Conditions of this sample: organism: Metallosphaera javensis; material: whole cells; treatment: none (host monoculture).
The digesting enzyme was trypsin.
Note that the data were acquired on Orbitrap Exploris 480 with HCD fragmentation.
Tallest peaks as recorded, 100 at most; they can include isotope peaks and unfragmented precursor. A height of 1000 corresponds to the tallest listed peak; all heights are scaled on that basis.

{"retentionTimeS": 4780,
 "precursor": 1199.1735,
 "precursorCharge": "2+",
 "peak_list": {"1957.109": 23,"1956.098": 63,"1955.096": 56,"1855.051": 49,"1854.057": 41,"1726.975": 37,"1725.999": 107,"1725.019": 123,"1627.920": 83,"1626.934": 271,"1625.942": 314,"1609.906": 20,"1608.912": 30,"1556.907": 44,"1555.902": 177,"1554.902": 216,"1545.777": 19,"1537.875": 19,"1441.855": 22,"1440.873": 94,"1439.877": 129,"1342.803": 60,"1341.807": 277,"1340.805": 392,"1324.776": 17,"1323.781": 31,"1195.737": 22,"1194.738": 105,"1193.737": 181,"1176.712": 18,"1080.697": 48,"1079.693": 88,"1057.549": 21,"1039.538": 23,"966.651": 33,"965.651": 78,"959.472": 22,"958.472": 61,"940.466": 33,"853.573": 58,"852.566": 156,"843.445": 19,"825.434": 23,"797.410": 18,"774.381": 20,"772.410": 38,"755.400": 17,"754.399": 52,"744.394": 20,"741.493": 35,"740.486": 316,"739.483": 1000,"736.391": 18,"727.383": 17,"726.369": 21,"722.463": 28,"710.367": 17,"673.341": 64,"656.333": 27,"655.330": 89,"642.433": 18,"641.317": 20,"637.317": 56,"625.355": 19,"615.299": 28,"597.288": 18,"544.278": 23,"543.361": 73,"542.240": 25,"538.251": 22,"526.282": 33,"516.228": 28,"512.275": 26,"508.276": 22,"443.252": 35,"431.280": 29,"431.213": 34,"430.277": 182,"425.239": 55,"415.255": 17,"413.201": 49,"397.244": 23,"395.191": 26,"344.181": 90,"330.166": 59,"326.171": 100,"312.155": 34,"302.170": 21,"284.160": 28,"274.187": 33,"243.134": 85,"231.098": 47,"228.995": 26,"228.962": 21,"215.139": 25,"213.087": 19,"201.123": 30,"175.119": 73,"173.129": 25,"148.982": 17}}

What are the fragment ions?
175.119	y1
274.187	y2
430.277	y4
543.361	y5
642.433	y6
739.483	y7
852.566	y8
965.651	y9
1079.693	y10
1193.737	y11
1340.805	y12
1439.877	y13
1554.902	y14
1625.942	y15
1725.019	y16
1854.057	y17
1955.096	y18
243.134	b2
344.181	b3
443.252	b4
673.341	b6
772.410	b7
843.445	b8
958.472	b9
1057.549	b10
1545.777	b14
722.463	y7-NH3
1176.712	y11-NH3
1323.781	y12-NH3
1537.875	y14-NH3
1608.912	y15-NH3
326.171	b3-H2O
425.239	b4-H2O
655.330	b6-H2O
754.399	b7-H2O
825.434	b8-H2O
940.466	b9-H2O
1039.538	b10-H2O
215.139	a2
415.255	a4
173.129	int. TV-CO
201.123	int. TV
213.087	int. ET-H2O
231.098	int. ET
284.160	int. TVT-H2O
302.170	int. TVT
312.155	int. ETV-H2O
330.166	int. ETV
431.213	int. ETVT
431.280	y4 13C
656.333	b6-H2O 13C
740.486	y7 13C
741.493	y7 13C2
755.400	b7-H2O 13C
853.573	y8 13C
959.472	b9 13C
966.651	y9 13C
1080.697	y10 13C
1194.738	y11 13C
1195.737	y11 13C2
1324.776	y12-NH3 13C
1341.807	y12 13C
1342.803	y12 13C2
1440.873	y13 13C
1555.902	y14 13C
1556.907	y14 13C2
1609.906	y15-NH3 13C
1626.934	y15 13C
1855.051	y17 13C
1956.098	y18 13C
1957.109	y18 13C2

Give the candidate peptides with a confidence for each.
LETVTEVADVFNNLIPVIGVVR (prob. 0.99)

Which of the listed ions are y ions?
y1, y2, y4, y5, y6, y7, y8, y9, y10, y11, y12, y13, y14, y15, y16, y17 and y18.

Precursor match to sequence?
The computed m/z is 1199.1730; the error is therefore +0.4 ppm.

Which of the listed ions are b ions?
b2, b3, b4, b6, b7, b8, b9, b10 and b14.

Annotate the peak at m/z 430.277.
The identity of the m/z 430.277 peak is y4: the last 4 residues (GVVR), charge 1+.